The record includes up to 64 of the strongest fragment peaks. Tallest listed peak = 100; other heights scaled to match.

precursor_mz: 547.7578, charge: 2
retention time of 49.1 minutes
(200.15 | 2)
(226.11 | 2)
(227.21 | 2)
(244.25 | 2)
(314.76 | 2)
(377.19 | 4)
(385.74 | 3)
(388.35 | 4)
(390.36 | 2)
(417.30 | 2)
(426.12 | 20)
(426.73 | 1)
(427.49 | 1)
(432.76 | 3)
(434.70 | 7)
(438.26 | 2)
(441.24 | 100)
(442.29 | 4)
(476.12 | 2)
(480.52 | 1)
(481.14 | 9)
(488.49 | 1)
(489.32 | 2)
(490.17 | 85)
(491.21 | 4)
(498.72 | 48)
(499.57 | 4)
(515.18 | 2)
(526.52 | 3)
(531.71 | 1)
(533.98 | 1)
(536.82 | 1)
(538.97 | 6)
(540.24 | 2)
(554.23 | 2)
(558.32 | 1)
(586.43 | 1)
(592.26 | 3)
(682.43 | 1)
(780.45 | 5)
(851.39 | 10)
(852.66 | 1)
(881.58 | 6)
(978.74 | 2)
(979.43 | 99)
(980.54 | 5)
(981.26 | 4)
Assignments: 244.25 y2 +QP | 388.35 b2 +[+229.1629]-AS | 780.45 b5 +PS[+79.9663]Q | 851.39 b6 +A | 979.43 b7 +Q | 226.11 y2-H2O | 426.12 y4-NH3 | 592.26 y5-H2O | 554.23 b4-H3PO4 | 682.43 b5-H3PO4 | 881.58 b7-H3PO4 | 498.72 prec-H3PO4++ | 538.97 prec-H2O++ | 980.54 b7 M+1
Top hit: [+229.1629]-ASPS[+79.9663]QAQP
Estimated probability: 75%
Competing matches: [+229.1629]-AS[+79.9663]PSQAQP (prob. 20%)
From protein: Isoform Ib of Synapsin-1 (Syn1, O88935-1); Observed mass: 1093.501 Da

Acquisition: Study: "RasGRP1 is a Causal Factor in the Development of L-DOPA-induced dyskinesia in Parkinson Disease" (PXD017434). The sample under study is from Mus musculus. Striatum lysed in RIPA, acetone precipitated, reduced/alkylated, trypsin digested, TMT labelled and pooled; phosphopeptides enriched with Fe-NTA; nanoLC on PepMap C18 (240 min gradient), Orbitrap Fusion SPS-MS3. Conditions of this sample: material: striatum; treatment: L-DOPA; extract: phosphopeptide enrichment (Fe-NTA). Peptides were produced with trypsin as the protease. Instrument: Orbitrap Fusion, CID. The fragment scans are low resolution (about ±0.5 m/z).